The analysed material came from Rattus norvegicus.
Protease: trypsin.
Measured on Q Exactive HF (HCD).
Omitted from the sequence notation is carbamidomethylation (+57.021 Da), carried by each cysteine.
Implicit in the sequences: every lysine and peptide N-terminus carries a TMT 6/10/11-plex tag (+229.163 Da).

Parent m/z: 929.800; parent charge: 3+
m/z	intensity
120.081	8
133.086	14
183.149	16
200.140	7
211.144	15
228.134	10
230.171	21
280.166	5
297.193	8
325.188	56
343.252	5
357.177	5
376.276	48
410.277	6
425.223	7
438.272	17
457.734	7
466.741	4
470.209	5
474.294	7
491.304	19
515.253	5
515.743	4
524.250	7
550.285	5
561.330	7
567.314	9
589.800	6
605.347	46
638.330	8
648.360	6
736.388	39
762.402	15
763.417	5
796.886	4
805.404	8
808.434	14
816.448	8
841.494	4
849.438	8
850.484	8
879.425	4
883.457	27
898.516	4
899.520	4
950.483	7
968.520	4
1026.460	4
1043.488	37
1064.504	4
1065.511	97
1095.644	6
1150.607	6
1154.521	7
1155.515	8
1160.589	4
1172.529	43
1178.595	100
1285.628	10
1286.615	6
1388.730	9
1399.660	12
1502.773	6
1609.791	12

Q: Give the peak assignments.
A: {"120.081": "imm. F", "183.149": "LP-CO internal", "200.140": "LN-CO internal", "211.144": "LP internal", "228.134": "LN internal", "230.171": "cleaved tag", "325.188": "PLN internal", "343.252": "b_1", "357.177": "NIE internal", "376.276": "y_1", "438.272": "LPLN internal", "474.294": "b_2", "491.304": "y_2", "561.330": "b_3", "567.314": "PLNIE internal", "605.347": "y_3", "648.360": "b_4", "736.388": "y_4", "762.402": "b_5", "796.886": "y_11-NH3++", "805.404": "y_11++", "849.438": "b_6", "883.457": "y_5", "950.483": "b_7", "1026.460": "y_6-NH3", "1043.488": "y_6", "1065.511": "b_8", "1150.607": "a_9", "1154.521": "y_7-H2O", "1155.515": "y_7-NH3", "1160.589": "b_9-H2O", "1172.529": "y_7", "1178.595": "b_9", "1285.628": "y_8", "1388.730": "b_11", "1399.660": "y_9", "1502.773": "b_12", "1609.791": "y_11"}

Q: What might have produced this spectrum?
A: LMSSNSTDLPLNIECFMNDK (prob. 99%)

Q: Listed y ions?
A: y1, y2, y3, y4, y5, y6, y7, y8, y9 and y11.

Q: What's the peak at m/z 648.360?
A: Ion b_4 is the peak at m/z 648.360: the first 4 residues (LMSS), charge 1+.

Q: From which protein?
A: Heat shock protein 105 kDa (Hsph1, Q66HA8), residues 276 to 295.

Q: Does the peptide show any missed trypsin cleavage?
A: No site was missed.